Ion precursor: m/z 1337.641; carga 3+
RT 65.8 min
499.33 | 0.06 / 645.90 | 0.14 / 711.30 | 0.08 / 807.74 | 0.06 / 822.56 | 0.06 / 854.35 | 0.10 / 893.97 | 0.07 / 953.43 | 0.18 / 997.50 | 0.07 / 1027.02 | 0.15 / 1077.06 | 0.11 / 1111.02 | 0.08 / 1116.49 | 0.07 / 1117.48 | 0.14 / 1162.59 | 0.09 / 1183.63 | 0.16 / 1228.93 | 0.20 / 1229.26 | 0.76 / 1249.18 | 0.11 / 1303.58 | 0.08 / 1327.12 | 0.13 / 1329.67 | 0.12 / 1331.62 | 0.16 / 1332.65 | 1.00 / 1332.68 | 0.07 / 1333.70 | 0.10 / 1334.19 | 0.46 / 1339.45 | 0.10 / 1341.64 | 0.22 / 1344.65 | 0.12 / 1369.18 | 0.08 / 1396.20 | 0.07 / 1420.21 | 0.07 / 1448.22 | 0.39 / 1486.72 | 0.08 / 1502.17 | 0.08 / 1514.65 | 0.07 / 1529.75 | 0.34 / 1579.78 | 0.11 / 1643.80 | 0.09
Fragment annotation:
499.33 y_4
822.56 y_7 +PII
1027.02 y_17++
1183.63 y_20++ +TLV
1448.22 y_25++
1529.75 y_26++ +Y
1643.80 y_28++ +EV
1228.93 y_32+++
854.35 b_7
953.43 b_8 +V
1116.49 b_9 +Y
1331.62 prec-H2O+++
1229.26 y_32+++ 13C
Proposed peptide: YYPTAEEVYGEDVETLVM[Oxidation]DEDEQPLEQPIIKPVR
Est. probability: 0.60
Close rivals: other, probability 0.40

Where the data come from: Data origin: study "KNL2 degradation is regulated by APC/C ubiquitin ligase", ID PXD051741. Biological source: Arabidopsis thaliana. The sample: extract: IgG bead affinity purification, in-gel tryptic digest. Proteins were cut into peptides with trypsin. Spectrometer: maXis.